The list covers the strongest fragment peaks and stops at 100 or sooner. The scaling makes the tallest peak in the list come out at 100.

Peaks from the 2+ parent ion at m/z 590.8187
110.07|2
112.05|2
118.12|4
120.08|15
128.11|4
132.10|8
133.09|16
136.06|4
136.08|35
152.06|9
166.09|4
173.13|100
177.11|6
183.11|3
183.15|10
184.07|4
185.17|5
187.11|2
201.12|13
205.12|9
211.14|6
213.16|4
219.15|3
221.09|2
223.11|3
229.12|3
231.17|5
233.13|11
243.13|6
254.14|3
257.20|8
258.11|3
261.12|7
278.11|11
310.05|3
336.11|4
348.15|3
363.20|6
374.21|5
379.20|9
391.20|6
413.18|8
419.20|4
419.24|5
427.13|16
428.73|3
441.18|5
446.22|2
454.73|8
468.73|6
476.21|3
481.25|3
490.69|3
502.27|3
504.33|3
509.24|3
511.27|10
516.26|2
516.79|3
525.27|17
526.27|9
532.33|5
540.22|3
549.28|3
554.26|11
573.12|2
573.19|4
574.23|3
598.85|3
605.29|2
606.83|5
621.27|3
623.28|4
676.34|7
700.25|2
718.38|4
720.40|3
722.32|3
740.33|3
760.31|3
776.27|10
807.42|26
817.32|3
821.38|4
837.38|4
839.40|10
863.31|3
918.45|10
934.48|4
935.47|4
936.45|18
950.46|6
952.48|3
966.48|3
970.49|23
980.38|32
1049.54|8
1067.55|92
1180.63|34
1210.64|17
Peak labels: [(132.10, "y1"), (136.08, "imm Y"), (183.15, "a2"), (211.14, "b2"), (213.16, "y2-H2O"), (231.17, "y2"), (348.15, "int. PYS"), (374.21, "b3"), (516.26, "b9-H2O²⁺"), (525.27, "b9²⁺"), (718.38, "b6"), (720.40, "y6"), (807.42, "y7"), (950.46, "b8"), (952.48, "y8-H2O"), (970.49, "y8"), (1049.54, "b9"), (1067.55, "y9"), (1180.63, "prec")]
Best candidate: LPYSEKMTVL
Reliability: almost certain
Chemical formula: C54H89N11O16S
Precursor error: +1.6 ppm
Explained intensity: 34%
Residues whose order the peaks leave open: E5-K6, M7-T8

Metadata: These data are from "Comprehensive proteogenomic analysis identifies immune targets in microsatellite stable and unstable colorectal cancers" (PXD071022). Organism(s): Homo sapiens. Enzyme field: none; sample not digested. The data come from Orbitrap Ascend.